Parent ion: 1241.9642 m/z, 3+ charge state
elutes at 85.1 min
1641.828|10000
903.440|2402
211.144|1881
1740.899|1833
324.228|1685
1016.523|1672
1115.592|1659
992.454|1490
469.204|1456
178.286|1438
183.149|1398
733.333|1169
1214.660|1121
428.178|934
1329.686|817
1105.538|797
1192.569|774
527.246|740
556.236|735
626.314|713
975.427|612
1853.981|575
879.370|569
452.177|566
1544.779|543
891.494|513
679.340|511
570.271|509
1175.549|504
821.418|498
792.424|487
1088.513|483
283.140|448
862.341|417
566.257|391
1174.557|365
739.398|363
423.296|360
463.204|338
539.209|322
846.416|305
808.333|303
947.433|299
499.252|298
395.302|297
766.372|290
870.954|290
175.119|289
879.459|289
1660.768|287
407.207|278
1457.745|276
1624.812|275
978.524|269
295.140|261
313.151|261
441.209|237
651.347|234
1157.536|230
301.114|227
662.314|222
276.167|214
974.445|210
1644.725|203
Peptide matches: {"ALMM(ox)STNNILSPANGEPIIVPSQDVVLGLYYMTR": "55%", "ALM(ox)MSTNNILSPANGEPIIVPSQDVVLGLYYMTR": "45%"}
Positional isomers that this scan does not fully resolve.
From protein: DNA-directed RNA polymerase subunit beta' (rpoC, P0A8T8); Organism: Escherichia coli; Neutral mass: 3722.871 Da
Labelled peaks, assuming the first:
1641.828|10000 <y14>
903.440|2402 <y7>
211.144|1881 <int. PI>
1740.899|1833 <y15>
324.228|1685 <int. PII>
1016.523|1672 <y8>
1115.592|1659 <y9>
992.454|1490 <b9>
469.204|1456 <int. PANGE>
178.286|1438 <?>
183.149|1398 <int. PI-CO>
733.333|1169 <y5>
1214.660|1121 <y10>
428.178|934 <int. PSQD>
1329.686|817 <y11>
1105.538|797 <b10>
1192.569|774 <b11>
527.246|740 <int. PSQDV>
556.236|735 <?>
626.314|713 <int. PSQDVV>
975.427|612 <b9-NH3>
1853.981|575 <y16>
879.370|569 <b8>
452.177|566 <?>
1544.779|543 <y13>
891.494|513 <?>
679.340|511 <?>
570.271|509 <y4>
1175.549|504 <b11-NH3>
821.418|498 <y14(2+)>
792.424|487 <?>
1088.513|483 <b10-NH3>
283.140|448 <int. PAN>
862.341|417 <b8-NH3>
566.257|391 <int. PANGEP>
1174.557|365 <b11-H2O>
739.398|363 <?>
423.296|360 <int. PIIV>
463.204|338 <b4>
539.209|322 <?>
846.416|305 <y6>
808.333|303 <?>
947.433|299 <?>
499.252|298 <?>
395.302|297 <?>
766.372|290 <?>
870.954|290 <y15(2+)>
175.119|289 <y1>
879.459|289 <?>
1660.768|287 <b16>
407.207|278 <y3>
1457.745|276 <y12>
1624.812|275 <y14-NH3>
978.524|269 <?>
295.140|261 <int. PSQ-H2O>
313.151|261 <int. PSQ>
441.209|237 <?>
651.347|234 <?>
1157.536|230 <?>
301.114|227 <int. NGE>
662.314|222 <?>
276.167|214 <y2>
974.445|210 <b9-H2O>
1644.725|203 <?>

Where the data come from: The origin of the sample is Escherichia coli. Anti-FLAG pulldown with TEV elution; sulfo-SDA crosslinking (50-1000 µM) with UV stimulation at 365 nm; LysC/trypsin digestion; Superdex peptide SEC fractionation; nanoLC on 50 cm EASY-Spray C18; Orbitrap Fusion Lumos DDA with HCD; xiSEARCH. Sample conditions: run type: fraction series; strain: K12; material: affinity pull-down eluate from cell lysate; genotype: SPA-tagged nusG; treatment: anti-FLAG pull-down, bait NusG; extract: sulfo-SDA crosslinked tryptic peptides, peptide size exclusion fraction; fraction: SEC fraction 06. The proteins underwent trypsin digestion. MS used: Orbitrap Fusion Lumos.